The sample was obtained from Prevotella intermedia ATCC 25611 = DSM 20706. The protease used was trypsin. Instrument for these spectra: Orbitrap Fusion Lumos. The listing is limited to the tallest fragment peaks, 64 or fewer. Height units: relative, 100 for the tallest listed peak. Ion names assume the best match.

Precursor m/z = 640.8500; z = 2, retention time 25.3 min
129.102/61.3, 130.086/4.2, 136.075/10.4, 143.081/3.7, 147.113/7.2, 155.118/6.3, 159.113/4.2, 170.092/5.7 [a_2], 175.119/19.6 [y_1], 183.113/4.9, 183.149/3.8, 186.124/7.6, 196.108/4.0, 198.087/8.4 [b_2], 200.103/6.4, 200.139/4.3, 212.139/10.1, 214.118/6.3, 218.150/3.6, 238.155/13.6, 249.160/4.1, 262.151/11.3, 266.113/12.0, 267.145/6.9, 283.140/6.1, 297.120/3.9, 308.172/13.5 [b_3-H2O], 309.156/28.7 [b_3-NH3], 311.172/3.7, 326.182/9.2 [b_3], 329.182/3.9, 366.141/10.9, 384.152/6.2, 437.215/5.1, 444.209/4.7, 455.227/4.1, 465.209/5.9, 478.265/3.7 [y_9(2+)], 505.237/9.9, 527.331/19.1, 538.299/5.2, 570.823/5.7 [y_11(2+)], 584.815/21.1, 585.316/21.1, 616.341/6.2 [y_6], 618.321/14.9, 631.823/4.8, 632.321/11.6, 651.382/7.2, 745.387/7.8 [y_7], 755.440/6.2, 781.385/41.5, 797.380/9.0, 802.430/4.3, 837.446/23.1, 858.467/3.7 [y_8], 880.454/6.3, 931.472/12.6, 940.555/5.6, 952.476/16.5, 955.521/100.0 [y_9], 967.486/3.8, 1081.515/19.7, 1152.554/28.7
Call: [+26.0157]-NGKPIEGAVVDR (prob. 65%)